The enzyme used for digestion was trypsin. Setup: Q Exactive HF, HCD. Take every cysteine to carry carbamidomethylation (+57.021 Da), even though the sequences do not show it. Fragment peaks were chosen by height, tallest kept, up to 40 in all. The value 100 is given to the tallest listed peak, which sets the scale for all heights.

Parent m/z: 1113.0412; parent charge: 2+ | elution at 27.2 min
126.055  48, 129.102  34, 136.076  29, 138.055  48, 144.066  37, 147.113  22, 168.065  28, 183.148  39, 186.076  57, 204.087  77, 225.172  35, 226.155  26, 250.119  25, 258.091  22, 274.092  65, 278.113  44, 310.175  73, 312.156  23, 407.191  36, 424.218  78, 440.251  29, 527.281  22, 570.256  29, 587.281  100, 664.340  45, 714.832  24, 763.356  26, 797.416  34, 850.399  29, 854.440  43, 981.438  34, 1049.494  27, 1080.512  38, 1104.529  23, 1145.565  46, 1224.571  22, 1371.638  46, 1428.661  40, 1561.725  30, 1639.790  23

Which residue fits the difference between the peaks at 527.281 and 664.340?
Taking the difference yields 137.059, in agreement with histidine (H), residue mass 137.059.

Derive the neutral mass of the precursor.
The value is 2224.068 Da, the product of (m/z − 1.00728) and 2.

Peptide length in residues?
20 residues in total.

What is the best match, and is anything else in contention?
KPDVSHGEMVSGFGPIYNYK
Posterior probability: 99%

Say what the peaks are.
129.102 y1-H2O, 136.076 imm(Y), 147.113 y1, 226.155 b2, 250.119 int(YN-CO), 278.113 int(YN), 310.175 y2, 312.156 int(PDV), 407.191 y3-NH3, 424.218 y3, 440.251 b4, 527.281 b5, 570.256 y4-NH3, 587.281 y4, 664.340 b6, 714.832 b14++, 763.356 b15++, 797.416 y6, 850.399 b8, 854.440 y7, 981.438 b9, 1080.512 b10, 1104.529 precursor-NH3++, 1145.565 y10, 1224.571 b12, 1371.638 b13, 1428.661 b14, 1561.725 y14

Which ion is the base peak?
m/z 587.281 is assigned as y4, that is, the last 4 residues (YNYK), charge 1+.

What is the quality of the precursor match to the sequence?
By calculation the m/z is 1113.0384, which means an error of +2.5 ppm.

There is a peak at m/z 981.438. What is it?
The peak at m/z 981.438 is the ion b9, which here means the first 9 residues (KPDVSHGEM), charge 1+.